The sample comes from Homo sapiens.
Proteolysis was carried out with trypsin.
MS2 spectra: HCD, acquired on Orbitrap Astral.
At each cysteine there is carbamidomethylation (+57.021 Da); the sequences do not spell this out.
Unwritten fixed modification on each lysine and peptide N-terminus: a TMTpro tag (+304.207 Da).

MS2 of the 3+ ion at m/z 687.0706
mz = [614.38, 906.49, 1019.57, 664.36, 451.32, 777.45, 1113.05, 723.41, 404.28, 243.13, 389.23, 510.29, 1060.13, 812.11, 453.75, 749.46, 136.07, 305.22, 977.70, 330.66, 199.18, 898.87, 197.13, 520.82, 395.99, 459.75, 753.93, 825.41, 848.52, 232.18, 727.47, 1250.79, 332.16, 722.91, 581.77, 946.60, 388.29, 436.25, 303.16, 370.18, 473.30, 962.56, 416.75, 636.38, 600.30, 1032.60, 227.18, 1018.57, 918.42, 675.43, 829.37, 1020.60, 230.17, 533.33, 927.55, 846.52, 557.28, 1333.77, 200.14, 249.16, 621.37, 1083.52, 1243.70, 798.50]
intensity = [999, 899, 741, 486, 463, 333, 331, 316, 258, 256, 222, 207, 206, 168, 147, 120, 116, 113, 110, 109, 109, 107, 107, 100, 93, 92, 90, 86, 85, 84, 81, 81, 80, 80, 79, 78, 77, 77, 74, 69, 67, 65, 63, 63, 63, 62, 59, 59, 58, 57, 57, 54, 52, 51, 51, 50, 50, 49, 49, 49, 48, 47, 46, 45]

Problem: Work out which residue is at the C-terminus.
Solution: Lysine, i.e. K.

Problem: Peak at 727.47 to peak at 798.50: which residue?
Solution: A residue mass of 71.04, that of alanine (A), matches the observed gap of 71.03.

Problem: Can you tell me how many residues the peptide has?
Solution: Its length is 12 residues.

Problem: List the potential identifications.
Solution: VEMLEIIEAIYK (almost certain)

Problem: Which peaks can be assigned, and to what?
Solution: [(136.07, "imm. Y"), (199.18, "internal II-28"), (227.18, "internal II"), (243.13, "internal LE"), (305.22, "intact tag"), (404.28, "b1"), (451.32, "y1"), (520.82, "y6(2+)"), (533.33, "b2"), (614.38, "y2"), (664.36, "b3"), (727.47, "y3"), (749.46, "a4"), (777.45, "b4"), (798.50, "y4"), (906.49, "b5"), (927.55, "y5"), (1019.57, "b6"), (1243.70, "b8-18")]

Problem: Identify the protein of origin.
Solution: Visinin-like protein 1 (VSNL1, P62760), residues 119 to 130.